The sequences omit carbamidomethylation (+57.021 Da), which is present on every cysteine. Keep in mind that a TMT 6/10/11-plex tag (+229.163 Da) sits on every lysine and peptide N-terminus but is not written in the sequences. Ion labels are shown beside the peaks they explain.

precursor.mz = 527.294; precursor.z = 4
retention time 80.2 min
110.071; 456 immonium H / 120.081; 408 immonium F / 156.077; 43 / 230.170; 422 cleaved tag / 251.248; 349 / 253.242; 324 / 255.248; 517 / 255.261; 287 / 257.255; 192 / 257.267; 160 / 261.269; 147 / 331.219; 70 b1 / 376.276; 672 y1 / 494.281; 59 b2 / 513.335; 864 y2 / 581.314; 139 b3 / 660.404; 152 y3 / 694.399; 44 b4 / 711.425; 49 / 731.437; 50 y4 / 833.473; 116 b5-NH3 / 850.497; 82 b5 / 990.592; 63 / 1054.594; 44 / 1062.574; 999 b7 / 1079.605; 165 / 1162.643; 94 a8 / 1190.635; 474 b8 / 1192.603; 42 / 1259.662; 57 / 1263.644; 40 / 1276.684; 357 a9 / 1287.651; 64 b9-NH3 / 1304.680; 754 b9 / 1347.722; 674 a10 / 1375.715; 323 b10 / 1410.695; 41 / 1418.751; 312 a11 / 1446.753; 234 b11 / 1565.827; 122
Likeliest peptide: TYSIRPDQNAAFHK, confident
Modified residues: only the fixed ones; Chemical formula: C89[13C]8H150N24[15N]2O26; Matched intensity: 75%; Cleavages seen: 12 of 13; Species: Cyprinodon variegatus; Neutral mass: 2105.147 Da; Residues the ladder does not order: P6-D7

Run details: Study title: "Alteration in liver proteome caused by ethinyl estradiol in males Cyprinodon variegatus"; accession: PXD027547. The sample comes from Cyprinodon variegatus. Recorded for this sample: run type: fraction series; material: liver; sex: male; TMT mix: 5 ethinyl estradiol 100 ng/L pools and 5 solvent control (DMSO) pools; time: 7 days exposure. Cleavage enzyme: trypsin. Measured on LTQ Orbitrap Elite.